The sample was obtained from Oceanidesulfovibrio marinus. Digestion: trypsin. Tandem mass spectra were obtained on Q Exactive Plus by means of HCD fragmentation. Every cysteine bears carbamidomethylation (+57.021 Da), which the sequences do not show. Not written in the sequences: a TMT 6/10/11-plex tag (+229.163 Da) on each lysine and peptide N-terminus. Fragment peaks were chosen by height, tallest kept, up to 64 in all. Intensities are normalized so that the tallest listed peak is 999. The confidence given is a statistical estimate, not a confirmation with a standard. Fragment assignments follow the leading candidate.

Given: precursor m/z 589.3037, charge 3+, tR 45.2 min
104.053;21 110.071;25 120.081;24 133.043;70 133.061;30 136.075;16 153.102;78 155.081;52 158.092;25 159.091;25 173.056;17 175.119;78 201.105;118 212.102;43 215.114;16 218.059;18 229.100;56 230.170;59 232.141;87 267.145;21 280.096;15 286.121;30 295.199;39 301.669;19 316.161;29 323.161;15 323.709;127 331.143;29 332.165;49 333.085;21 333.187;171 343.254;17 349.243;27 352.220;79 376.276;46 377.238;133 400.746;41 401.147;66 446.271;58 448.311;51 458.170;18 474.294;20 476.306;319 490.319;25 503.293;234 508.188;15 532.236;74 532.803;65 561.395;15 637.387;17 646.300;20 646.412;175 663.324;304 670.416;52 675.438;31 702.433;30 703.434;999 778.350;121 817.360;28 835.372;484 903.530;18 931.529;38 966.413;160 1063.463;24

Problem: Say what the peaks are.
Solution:
m/z 175.12: y1+
m/z 232.14: y2+
m/z 333.19: y3+
m/z 446.27: y4+
m/z 503.29: y5+
m/z 663.32: y6+
m/z 332.17: y6++
m/z 778.35: y7+
m/z 835.37: y8+
m/z 966.41: y9+
m/z 1063.46: y10+
m/z 532.24: y10++
m/z 377.24: b1+
m/z 476.31: b2+
m/z 646.41: b4+
m/z 703.43: b5+
m/z 931.53: b7+
m/z 158.09: y1-NH3+
m/z 215.11: y2-NH3+
m/z 316.16: y3-NH3+
m/z 646.30: y6-NH3+
m/z 323.16: y6-H2O++
m/z 817.36: y8-H2O+
m/z 349.24: a1+
m/z 448.31: a2+
m/z 561.40: a3+
m/z 675.44: a5+
m/z 903.53: a7+
m/z 155.08: internal GP
m/z 173.06: internal GD
m/z 201.11: internal PM-CO
m/z 212.10: internal GGP
m/z 218.06: internal CG
m/z 229.10: internal PM
m/z 286.12: internal GPM
m/z 331.14: internal CGL
m/z 333.09: internal GDC
m/z 401.15: internal PMGD
m/z 104.05: immonium M
m/z 120.08: immonium F
m/z 133.04: immonium C(cam)
m/z 230.17: whole tag

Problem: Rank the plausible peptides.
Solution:
1. FVIGGPMGDCGLTGR, 0.99

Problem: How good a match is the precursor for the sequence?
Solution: The theoretical value, m/z 589.3024, yields a relative error of +2.2 ppm.

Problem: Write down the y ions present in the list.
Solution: y1, y2, y3, y4, y5, y6, y7, y8, y9 and y10.

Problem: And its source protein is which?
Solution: S-adenosylmethionine synthase (metK, A0A6P1ZJX8), residues 235 to 249.

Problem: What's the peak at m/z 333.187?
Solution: The peak at m/z 333.187 is the ion y3+, which here means the last 3 residues (TGR), charge 1+.